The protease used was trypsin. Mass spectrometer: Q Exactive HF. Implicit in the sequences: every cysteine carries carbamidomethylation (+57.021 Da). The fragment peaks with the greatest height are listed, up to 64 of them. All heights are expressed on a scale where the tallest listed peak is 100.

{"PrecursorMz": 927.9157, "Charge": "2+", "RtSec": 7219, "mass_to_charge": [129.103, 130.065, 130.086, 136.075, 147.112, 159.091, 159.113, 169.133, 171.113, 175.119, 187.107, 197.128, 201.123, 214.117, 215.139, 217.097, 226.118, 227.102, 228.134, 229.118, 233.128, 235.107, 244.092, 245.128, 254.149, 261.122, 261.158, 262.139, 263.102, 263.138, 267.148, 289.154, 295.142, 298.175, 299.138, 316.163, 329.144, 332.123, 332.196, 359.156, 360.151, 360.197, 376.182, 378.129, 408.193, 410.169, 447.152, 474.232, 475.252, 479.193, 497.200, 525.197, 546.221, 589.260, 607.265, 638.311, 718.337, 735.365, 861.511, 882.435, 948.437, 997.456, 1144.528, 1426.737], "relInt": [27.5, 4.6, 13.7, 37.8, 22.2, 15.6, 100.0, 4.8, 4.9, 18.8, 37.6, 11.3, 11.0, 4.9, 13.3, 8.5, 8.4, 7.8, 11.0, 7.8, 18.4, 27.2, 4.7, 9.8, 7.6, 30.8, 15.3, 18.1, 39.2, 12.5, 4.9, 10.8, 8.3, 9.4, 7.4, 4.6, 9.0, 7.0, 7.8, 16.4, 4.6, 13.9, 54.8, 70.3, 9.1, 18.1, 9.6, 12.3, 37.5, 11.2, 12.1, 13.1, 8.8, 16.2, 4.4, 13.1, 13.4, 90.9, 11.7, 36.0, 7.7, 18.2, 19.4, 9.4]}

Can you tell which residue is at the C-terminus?
K (lysine).

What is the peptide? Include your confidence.
SVFDDFFDFPYVNDK
Chance of being right: 99%
Next best: none close

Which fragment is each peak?
  159.113 a2
  735.365 y6
  378.129 internal-FDD
  376.182 y3
  263.102 internal-FD
  136.075 Y immonium
  187.107 b2
  475.252 y4
  882.435 y7
  261.122 internal-PY
  129.103 y1-H2O
  235.107 internal-FD-CO
  147.112 y1
  1144.528 y9
  233.128 internal-PY-CO
  997.456 y8
  262.139 y2
  410.169 internal-DFF
  359.156 y3-NH3
  589.260 internal-PYVND
  130.086 y1-NH3
  718.337 y6-NH3
  525.197 internal-FDDF
  638.311 y5
  263.138 internal-YV
  474.232 internal-PYVN
  245.128 internal-FP
  408.193 internal-FPY
  329.144 internal-VND
  546.221 b5-H2O
  295.142 internal-FF
  267.148 internal-FF-CO
  214.117 internal-VN
  316.163 b3-H2O

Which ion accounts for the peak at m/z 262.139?
The identity of the m/z 262.139 peak is y2: the last 2 residues (DK), charge 1+.